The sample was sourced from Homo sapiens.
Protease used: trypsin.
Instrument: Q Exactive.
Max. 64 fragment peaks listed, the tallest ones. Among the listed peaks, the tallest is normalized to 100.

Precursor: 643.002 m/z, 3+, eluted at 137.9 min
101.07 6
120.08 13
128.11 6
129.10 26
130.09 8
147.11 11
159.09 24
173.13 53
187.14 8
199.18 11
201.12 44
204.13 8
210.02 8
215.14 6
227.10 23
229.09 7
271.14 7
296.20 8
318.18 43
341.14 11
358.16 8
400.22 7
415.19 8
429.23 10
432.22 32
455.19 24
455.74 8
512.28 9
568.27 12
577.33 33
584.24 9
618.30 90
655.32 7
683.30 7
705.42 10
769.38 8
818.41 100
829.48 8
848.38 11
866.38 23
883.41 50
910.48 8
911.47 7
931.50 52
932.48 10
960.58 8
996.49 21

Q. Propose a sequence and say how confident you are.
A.
* VTIDPENNLISIWNNGK - 99%

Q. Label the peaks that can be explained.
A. y1 at 147.11; y2 at 204.13; y3 at 318.18; y4 at 432.22; y5 at 618.30; y7 at 818.41; y8 at 931.50; b2 at 201.12; b4 at 429.23; b7 at 769.38; b8 at 883.41; b9 at 996.49; y1-H2O at 129.10; y1-NH3 at 130.09; y4-NH3 at 415.19; b3-H2O at 296.20; b8-NH3 at 866.38; a2 at 173.13; internal-TI-CO at 187.14; internal-TI at 215.14; internal-PE at 227.10; internal-NN at 229.09; internal-PEN at 341.14; internal-PENN at 455.19; internal-PENNL at 568.27; Imm-W at 159.09

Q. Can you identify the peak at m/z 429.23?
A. mz=429.23; ion=b4; description=the first 4 residues (VTID), charge 1+

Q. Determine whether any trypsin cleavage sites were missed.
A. No.

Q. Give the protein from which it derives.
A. DNA topoisomerase 2-alpha (TOP2A, P11388), residues 107 to 123.